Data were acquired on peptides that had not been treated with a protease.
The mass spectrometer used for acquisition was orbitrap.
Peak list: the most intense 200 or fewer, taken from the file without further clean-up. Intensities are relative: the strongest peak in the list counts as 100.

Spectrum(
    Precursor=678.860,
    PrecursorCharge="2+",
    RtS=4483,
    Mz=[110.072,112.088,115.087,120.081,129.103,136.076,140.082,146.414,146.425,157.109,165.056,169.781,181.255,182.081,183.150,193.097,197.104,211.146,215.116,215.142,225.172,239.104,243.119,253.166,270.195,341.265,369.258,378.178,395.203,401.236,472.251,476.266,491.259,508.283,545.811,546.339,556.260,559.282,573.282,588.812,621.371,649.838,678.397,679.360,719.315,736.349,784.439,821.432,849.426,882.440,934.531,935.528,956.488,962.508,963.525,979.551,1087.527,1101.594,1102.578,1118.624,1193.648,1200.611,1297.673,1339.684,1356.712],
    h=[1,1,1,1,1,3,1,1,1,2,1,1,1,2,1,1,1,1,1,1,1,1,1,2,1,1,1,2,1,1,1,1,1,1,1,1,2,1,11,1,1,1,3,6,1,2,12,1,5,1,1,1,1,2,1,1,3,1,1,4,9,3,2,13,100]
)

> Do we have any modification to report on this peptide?
None to report.

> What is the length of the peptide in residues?
The peptide has 11 residues.

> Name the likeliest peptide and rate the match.
RLMGDYLLRGY - confident

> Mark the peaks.
1356.712: precursor, 784.439: y6, 573.282: b5, 849.426: b7, 1118.624: b9, 1200.611: y10, 1087.527: y9, 136.076: imm. Y, 378.178: y3-17, 962.508: b8, 736.349: b6, 182.081: y1, 556.260: b5-17, 253.166: b2-17, 1101.594: b9-17, 239.104: y2, 956.488: y8, 112.088: imm. R-17, 621.371: y5, 821.432: a7, 882.440: y7-17, 719.315: b6-17, 491.259: y4-17, 546.339: int. YLLR, 395.203: y3, 508.283: y4, 270.195: b2, 401.236: b3

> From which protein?
Protein ZNRD2 (ZNRD2, O60232), residues 36 to 46.